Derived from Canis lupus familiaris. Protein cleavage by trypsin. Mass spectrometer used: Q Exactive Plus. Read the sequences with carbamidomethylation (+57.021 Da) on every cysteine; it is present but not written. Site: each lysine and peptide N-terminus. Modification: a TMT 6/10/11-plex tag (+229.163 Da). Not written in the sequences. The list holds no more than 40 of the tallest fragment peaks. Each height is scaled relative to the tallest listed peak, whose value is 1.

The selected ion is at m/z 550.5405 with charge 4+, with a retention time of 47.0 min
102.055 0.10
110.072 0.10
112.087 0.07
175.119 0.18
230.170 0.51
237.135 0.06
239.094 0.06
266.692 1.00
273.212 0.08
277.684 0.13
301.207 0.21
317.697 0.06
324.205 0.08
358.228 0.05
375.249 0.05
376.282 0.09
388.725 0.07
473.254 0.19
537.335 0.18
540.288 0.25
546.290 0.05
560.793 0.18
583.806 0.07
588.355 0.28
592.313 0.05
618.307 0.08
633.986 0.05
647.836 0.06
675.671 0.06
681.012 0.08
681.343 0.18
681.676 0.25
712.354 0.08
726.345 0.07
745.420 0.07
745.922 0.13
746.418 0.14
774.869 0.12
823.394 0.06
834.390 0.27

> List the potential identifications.
1. APRPPSEDSQEEDKR	confident, 99%

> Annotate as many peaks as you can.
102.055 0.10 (immonium E)
110.072 0.10 (n/a)
112.087 0.07 (immonium R-NH3)
175.119 0.18 (y1)
230.170 0.51 (cleaved tag)
237.135 0.06 (n/a)
239.094 0.06 (n/a)
266.692 1.00 (y2²⁺)
273.212 0.08 (a1)
277.684 0.13 (b3²⁺)
301.207 0.21 (b1)
317.697 0.06 (b4-NH3²⁺)
324.205 0.08 (y3²⁺)
358.228 0.05 (n/a)
375.249 0.05 (n/a)
376.282 0.09 (n/a)
388.725 0.07 (y4²⁺)
473.254 0.19 (n/a)
537.335 0.18 (b3-NH3)
540.288 0.25 (b8²⁺)
546.290 0.05 (n/a)
560.793 0.18 (y7²⁺)
583.806 0.07 (b9²⁺)
588.355 0.28 (n/a)
592.313 0.05 (n/a)
618.307 0.08 (y8²⁺)
633.986 0.05 (n/a)
647.836 0.06 (b10²⁺)
675.671 0.06 (n/a)
681.012 0.08 (n/a)
681.343 0.18 (n/a)
681.676 0.25 (n/a)
712.354 0.08 (b11²⁺)
726.345 0.07 (y10²⁺)
745.420 0.07 (n/a)
745.922 0.13 (n/a)
746.418 0.14 (n/a)
774.869 0.12 (y11²⁺)
823.394 0.06 (y12²⁺)
834.390 0.27 (b13²⁺)

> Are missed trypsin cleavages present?
missed=1; after K14.

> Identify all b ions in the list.
b1, b3, b8, b9, b10, b11 and b13.

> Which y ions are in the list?
y1, y2, y3, y4, y7, y8, y10, y11 and y12.